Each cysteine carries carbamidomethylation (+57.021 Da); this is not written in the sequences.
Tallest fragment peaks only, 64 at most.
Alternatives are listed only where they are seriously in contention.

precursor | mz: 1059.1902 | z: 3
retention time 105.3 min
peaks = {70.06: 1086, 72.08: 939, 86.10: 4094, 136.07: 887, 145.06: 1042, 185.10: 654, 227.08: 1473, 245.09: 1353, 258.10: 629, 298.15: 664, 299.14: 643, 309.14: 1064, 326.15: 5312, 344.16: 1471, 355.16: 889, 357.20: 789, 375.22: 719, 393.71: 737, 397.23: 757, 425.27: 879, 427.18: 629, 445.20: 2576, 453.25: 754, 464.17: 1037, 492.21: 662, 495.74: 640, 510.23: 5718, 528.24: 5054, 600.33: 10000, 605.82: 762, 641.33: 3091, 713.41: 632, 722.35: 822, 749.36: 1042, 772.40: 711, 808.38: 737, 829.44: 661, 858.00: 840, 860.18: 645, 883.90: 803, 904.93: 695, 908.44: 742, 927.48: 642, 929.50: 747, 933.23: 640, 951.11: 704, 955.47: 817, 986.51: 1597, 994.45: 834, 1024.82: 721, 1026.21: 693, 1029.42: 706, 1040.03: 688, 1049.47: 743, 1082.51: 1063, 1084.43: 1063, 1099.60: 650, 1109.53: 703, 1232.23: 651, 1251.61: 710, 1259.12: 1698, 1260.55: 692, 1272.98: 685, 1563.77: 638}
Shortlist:
  (carb)-GGSVTTLGLEEDGIAAVYGNELGSEIPQEVK (40%)
Fragment annotation: immonium P (70.06), immonium V (72.08), immonium L/I (86.10), b3-H2O (227.08), b3 (245.09), b4-H2O (326.15), b4 (344.16), internal-PQE (355.16), y3 (375.22), b5 (445.20), b6-H2O (528.24), y5 (600.33), y11-H2O^2 (605.82), b7-H2O (641.33), y6 (713.41), b9 (829.44), y8 (929.50), y9 (986.51), y10 (1099.60), y21^2 (1109.53), y24^2 (1259.12)

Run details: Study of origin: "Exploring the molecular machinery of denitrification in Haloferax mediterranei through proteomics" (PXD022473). Organism of origin: Haloferax mediterranei ATCC 33500. Conditions of this sample: strain: R-4 (ATCC 33500); material: membrane fraction (detergent micelles); genotype: wild type; treatment: anaerobic with 50 mM nitrate (denitrifying); time: 6 days anaerobic incubation; medium: 20% salt water with 0.5% yeast extract; extract: Triton X-100 solubilised membrane proteins; method: reversed-phase peptide LC, positive ESI QTOF, Auto MS/MS. Peptides were generated by digestion with trypsin. The experiment used CID for fragmentation.